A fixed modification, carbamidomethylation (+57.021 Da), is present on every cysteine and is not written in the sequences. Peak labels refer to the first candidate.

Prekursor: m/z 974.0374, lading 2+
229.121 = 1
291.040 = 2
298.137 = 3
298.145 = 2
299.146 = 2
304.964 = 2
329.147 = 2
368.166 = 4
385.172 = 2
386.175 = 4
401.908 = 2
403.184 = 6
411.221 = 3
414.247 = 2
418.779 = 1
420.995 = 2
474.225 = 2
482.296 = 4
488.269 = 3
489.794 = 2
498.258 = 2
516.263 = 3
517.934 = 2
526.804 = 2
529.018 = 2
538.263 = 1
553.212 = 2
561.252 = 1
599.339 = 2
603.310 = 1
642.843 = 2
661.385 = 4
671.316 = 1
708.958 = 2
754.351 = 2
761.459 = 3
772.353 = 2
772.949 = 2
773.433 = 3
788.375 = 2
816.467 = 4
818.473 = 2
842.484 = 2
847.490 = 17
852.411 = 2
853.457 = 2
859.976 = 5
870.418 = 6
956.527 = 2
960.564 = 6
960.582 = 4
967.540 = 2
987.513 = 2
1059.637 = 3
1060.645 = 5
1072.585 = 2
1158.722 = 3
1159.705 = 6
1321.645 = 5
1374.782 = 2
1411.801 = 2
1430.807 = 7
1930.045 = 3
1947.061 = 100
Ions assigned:
1947.061  p
847.490  y8
870.418  b9-H2O
403.184  b4
960.564  y9
859.976  y17^2
661.385  y6
816.467  y16^2
488.269  a5
1158.722  y11
298.137  b3-H2O
516.263  b5
1059.637  y10
385.172  b4-H2O
772.949  y15^2
498.258  b5-H2O
1374.782  y13
987.513  b10
229.121  b2
Interpretation: DLSSIGDTVVISVTKEGVK
Match probability: 99%
PTMs: none; Elemental formula: C84H147N21O31; Calculated monoisotopic mass: 1946.0572 Da; Intensity explained: 62%; Cleavages seen: 10 of 18; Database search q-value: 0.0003; Order taken from the database: D1-L2, D7-T8, S12-V13, T14-K19

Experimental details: The sample analysed here came from Arabidopsis thaliana. Sample details: material: flower buds; genotype: pPCNA1-PCNA1-TagRFP expressing; treatment: pull-down with RFP-Trap; extract: formaldehyde cross-linked RFP-Trap immunoprecipitate. Digestion protease: trypsin. Instrument = timsTOF Pro 2.